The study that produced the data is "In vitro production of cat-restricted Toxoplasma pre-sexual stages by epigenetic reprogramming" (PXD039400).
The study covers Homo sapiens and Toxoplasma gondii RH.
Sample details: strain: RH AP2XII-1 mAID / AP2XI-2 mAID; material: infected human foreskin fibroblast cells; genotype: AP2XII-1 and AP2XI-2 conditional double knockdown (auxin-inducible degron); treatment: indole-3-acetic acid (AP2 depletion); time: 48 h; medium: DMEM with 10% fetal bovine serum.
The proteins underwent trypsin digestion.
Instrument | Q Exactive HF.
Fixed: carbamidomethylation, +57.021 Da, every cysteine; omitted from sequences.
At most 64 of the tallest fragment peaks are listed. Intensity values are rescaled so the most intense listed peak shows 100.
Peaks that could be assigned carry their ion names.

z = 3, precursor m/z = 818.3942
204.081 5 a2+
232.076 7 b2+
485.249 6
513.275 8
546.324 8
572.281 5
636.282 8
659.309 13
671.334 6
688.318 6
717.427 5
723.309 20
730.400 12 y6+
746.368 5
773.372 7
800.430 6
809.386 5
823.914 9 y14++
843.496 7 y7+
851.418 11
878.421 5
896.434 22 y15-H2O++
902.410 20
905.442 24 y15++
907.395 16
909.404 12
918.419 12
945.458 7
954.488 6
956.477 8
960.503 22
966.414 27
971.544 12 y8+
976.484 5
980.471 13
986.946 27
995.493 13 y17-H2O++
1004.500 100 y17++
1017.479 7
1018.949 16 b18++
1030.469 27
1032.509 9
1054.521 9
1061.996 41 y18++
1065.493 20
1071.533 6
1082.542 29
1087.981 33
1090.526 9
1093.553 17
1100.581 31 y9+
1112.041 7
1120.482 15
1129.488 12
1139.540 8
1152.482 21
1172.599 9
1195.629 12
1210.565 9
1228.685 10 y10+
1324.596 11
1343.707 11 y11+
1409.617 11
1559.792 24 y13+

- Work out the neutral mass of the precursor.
  Mass (neutral) 2452.161 Da, computed as (m/z − 1.00728) × 3.

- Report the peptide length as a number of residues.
  Its length is 21 residues.

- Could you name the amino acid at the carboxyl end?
  Residue: arginine (R).

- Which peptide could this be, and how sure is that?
  CAVDPTYSSEDKEQLEALIER
Conf.: 99%

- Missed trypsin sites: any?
  After K12; 1 in total.

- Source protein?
  Uncharacterized protein (TGVEG_221870, V5B2M2, Toxoplasma gondii), residues 913 to 933; number of other genes with the same peptide: 1.

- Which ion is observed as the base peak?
  For m/z 1004.500, the assignment is y17++: the last 17 residues (PTYSSEDKEQLEALIER), charge 2+.

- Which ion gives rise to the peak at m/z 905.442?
  The peak at m/z 905.442 is assigned to y15++, which represents the last 15 residues (YSSEDKEQLEALIER), charge 2+.